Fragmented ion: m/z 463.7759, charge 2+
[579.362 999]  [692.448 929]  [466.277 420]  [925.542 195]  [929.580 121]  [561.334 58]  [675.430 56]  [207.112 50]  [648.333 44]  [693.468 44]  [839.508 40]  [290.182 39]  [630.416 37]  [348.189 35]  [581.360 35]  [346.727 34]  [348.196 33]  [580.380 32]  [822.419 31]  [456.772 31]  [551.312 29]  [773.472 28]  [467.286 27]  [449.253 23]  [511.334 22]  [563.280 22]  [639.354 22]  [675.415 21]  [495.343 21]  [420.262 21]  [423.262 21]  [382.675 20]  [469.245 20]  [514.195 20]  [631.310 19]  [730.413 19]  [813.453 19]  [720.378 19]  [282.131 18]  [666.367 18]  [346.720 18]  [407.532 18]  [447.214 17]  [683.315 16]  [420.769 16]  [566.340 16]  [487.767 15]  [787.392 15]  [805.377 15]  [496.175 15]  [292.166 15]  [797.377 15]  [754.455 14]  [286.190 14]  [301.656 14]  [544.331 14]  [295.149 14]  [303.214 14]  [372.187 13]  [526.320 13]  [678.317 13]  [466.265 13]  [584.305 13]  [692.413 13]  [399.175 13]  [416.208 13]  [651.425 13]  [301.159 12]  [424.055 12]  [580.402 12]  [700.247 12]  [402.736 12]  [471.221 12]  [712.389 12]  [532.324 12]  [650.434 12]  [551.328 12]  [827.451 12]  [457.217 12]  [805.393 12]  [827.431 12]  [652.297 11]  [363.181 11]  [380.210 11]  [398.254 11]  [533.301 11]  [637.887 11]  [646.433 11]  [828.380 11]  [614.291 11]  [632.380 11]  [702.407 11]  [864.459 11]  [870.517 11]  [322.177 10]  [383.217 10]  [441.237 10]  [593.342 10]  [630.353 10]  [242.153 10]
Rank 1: SFILYKR, 95%
Theoretical neutral mass: 925.5385 Da; Precursor error: -1.4 ppm; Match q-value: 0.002; Precursor neutral mass: 925.537 Da; Cleavage: one end was not made by the enzyme
Identified fragments: a2 207.11; y2-17 286.19; y4^2+ 290.18; internal YK 292.17; y2 303.21; y5^2+ 346.73; b3 348.19; y6^2+ 420.26; y3-17 449.25; y3 466.28; y4 579.36; y5-17 675.42; y5 692.45; y6 839.51

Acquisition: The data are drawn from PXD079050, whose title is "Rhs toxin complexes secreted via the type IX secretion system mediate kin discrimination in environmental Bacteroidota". Source organism: Chryseobacterium nematophagum. The digestion used trypsin. The spectra were recorded on timsTOF HT.